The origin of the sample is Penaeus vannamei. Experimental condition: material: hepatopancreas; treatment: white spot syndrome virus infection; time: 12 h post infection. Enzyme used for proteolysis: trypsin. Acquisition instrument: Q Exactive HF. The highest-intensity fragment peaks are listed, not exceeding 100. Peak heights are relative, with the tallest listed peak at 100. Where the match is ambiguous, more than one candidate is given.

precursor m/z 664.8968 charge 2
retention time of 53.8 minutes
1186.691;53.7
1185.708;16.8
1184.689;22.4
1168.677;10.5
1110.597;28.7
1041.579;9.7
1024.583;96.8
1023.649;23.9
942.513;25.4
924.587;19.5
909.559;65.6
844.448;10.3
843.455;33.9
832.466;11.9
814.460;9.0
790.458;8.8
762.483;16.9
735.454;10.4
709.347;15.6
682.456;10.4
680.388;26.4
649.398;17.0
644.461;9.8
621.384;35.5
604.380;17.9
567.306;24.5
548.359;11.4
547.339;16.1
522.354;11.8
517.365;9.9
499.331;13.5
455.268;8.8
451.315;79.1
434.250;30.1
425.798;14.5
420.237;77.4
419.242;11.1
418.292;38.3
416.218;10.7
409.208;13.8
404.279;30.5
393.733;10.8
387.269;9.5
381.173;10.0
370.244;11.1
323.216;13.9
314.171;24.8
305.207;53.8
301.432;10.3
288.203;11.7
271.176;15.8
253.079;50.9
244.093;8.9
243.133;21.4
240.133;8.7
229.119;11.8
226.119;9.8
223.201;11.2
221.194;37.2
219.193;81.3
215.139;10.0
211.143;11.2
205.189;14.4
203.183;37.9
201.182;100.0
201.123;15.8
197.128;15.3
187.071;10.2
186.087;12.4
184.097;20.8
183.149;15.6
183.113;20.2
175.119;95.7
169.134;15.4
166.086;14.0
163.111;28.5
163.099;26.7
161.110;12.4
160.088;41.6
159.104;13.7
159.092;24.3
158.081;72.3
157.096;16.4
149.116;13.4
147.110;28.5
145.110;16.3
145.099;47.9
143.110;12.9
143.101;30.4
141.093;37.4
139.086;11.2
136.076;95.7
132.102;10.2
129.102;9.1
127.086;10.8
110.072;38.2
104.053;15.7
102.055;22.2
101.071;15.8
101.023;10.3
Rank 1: (+304.21)-DFIYVVLR (almost certain)
Molecular formula: C57[13C]7H101N14[15N]O15
Theoretical neutral mass: 1327.7807 Da
Precursor error: -1.2 ppm
Share of listed intensity explained: 22%
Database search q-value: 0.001
From protein: DE-cadherin (C7M84_013361, A0A423SWA2)
Measured neutral mass: 1327.779 Da
Residues the ladder does not order: none
Assigned peaks:
imm. Y	136.076
y1	175.119
b1	420.237
y7	909.559
b4	843.455
b3	680.388
b5	942.513
b2	567.306
y5	649.398
y6	762.483
y2-NH3	271.176
y2	288.203
y3-NH3	370.244
b6	1041.579
y3	387.269